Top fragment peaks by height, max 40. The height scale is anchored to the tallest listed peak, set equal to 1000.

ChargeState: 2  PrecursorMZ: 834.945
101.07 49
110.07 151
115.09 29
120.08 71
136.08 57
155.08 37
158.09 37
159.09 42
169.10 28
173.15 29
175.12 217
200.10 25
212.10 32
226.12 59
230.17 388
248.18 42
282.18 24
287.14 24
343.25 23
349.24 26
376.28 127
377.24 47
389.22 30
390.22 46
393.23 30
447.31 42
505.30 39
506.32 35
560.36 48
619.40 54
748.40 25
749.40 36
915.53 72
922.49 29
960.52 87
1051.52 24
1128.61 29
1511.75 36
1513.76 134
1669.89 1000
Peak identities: 175.12 [y(1) +R] | 748.40 [y(6)] | 1051.52 [y(9) +TSD] | 377.24 [b(1) +(tmt)-F] | 505.30 [b(2) +Q] | 158.09 [y(1)-17] | 349.24 [a(1)] | 101.07 [imm(Q)] | 120.08 [imm(F)] | 230.17 [whole tag]
Leading candidate: (tmt)-FQLTSDEMSLLR [0.90]
Mods: a TMT 6/10/11-plex tag on the N-terminus; Share of listed intensity explained: 27%; Cleavages seen: 5 of 11; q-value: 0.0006; Protein match: Conserved oligomeric Golgi complex subunit 6 (COG6, Q9Y2V7); Location: 160-171; Species: Homo sapiens; Measured neutral mass: 1667.875 Da

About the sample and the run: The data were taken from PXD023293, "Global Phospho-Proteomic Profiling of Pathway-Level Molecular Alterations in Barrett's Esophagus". The sample was sourced from Homo sapiens. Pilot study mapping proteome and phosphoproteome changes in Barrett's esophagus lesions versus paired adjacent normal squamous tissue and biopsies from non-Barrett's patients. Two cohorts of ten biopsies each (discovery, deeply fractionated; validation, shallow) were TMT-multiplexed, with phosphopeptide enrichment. Conditions of this sample: material: esophageal biopsy; multiplexed: Barrett's esophagus, paired adjacent normal and non-Barrett's control biopsies. The digesting enzyme was trypsin. Which instrument? Q Exactive HF-X. The software merged each recognised isotope cluster into one peak at charge 1.